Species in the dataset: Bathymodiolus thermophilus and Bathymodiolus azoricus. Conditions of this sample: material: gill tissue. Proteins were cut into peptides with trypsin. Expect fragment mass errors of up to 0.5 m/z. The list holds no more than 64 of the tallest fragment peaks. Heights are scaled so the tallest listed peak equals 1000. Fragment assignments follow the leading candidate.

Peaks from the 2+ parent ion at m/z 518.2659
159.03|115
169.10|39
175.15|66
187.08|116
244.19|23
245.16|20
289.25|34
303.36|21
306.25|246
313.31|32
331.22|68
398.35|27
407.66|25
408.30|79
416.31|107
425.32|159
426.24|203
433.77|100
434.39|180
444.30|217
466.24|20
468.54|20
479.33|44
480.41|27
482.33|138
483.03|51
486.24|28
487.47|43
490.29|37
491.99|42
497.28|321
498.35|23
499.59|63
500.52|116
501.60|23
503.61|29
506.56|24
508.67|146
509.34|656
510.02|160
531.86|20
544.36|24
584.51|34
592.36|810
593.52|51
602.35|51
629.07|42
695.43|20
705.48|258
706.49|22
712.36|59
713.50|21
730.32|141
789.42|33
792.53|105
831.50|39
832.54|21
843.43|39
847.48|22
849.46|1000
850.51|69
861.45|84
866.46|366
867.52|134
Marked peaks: y1 +R at 175.15, y2 +M at 306.25, y3 +Q at 434.39, y5 +AS at 592.36, y6 +L at 705.48, y7 +S at 792.53, y8 +G at 849.46, y8(2+) at 425.32, b2 +SV at 187.08, b3 +G at 244.19, b4 +S at 331.22, b5 +L at 444.30, b7 +AS at 602.35, b8 +Q at 730.32, b9 +M at 861.45, y2-17 at 289.25, y8-18 at 831.50, b2-18 at 169.10, b4-18 at 313.31, b5-18 at 426.24, b6-18 at 497.28, b8-18 at 712.36, b9-18 at 843.43, a2 at 159.03, y3-18 or a5 at 416.31, precursor-18(2+) at 509.34, b6-18 isotope at 498.35, y5 isotope at 593.52, y6 isotope at 706.49, y8 isotope at 850.51
First choice: SVGSLASQMR (99%)
Modifications: none; Calculated monoisotopic mass: 1034.5179 Da; Precursor error: -0.6 ppm; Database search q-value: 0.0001; Measured neutral mass: 1034.517 Da